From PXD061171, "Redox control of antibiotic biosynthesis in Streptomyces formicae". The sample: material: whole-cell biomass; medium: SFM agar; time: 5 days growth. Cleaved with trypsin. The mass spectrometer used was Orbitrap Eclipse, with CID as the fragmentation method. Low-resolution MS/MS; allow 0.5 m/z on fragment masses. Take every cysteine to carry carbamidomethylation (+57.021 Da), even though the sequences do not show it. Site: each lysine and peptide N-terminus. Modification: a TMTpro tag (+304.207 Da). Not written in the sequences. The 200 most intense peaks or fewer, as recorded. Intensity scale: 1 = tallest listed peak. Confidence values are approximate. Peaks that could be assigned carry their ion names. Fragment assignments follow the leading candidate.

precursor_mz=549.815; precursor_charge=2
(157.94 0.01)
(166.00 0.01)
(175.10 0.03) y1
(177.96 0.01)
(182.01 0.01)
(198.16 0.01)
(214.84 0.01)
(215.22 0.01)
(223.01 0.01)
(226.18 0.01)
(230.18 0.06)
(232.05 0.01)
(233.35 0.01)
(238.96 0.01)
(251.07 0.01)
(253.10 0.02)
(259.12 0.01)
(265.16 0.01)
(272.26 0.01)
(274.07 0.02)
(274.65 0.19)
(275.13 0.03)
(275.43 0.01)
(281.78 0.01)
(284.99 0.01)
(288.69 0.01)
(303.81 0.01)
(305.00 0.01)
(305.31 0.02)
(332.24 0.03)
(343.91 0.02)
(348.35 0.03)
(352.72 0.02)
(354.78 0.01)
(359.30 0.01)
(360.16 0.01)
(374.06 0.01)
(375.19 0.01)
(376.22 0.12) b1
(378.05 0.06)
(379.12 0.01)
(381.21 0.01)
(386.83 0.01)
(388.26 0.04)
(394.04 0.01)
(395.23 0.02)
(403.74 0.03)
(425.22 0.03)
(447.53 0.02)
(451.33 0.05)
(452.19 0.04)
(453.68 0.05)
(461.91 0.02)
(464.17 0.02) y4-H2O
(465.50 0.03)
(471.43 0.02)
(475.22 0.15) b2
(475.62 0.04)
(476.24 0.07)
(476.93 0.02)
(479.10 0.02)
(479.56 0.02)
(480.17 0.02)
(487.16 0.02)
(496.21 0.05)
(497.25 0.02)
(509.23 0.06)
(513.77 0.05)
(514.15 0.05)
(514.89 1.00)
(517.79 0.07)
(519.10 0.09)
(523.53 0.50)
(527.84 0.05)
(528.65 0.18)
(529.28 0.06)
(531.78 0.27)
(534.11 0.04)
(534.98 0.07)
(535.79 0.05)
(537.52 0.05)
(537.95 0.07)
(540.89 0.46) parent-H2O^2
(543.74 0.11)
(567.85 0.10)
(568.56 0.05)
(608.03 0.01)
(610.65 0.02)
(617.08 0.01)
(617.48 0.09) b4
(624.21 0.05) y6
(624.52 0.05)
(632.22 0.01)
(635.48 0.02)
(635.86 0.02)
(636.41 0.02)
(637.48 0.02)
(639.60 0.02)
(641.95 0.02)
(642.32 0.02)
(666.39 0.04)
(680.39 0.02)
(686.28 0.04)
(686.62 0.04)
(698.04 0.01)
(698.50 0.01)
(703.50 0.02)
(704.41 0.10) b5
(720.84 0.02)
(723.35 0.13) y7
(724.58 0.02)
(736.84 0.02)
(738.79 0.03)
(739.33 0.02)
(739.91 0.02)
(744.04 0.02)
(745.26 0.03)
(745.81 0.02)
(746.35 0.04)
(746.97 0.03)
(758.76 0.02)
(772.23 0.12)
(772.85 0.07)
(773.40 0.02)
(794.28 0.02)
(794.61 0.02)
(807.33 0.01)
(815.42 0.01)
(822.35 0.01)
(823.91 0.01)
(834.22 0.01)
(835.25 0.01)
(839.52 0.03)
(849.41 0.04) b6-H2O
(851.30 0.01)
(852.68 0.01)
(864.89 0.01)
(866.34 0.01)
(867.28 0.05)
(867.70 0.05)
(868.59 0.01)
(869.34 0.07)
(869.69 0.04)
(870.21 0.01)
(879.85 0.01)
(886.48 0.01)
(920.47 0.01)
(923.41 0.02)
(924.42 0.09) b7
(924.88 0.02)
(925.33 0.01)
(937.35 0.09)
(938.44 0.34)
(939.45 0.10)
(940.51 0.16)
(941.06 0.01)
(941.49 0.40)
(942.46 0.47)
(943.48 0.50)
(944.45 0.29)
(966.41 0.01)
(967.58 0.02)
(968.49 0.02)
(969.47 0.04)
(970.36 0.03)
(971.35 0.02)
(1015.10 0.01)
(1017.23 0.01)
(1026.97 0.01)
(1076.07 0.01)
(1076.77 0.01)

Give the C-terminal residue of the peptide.
R = arginine.

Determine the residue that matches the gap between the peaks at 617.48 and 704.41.
They sit 86.93 apart, and that matches serine (S) (residue mass 87.03).

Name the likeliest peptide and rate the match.
AVAASYGR
Match confidence: 0.99

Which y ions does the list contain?
y1, y6 and y7.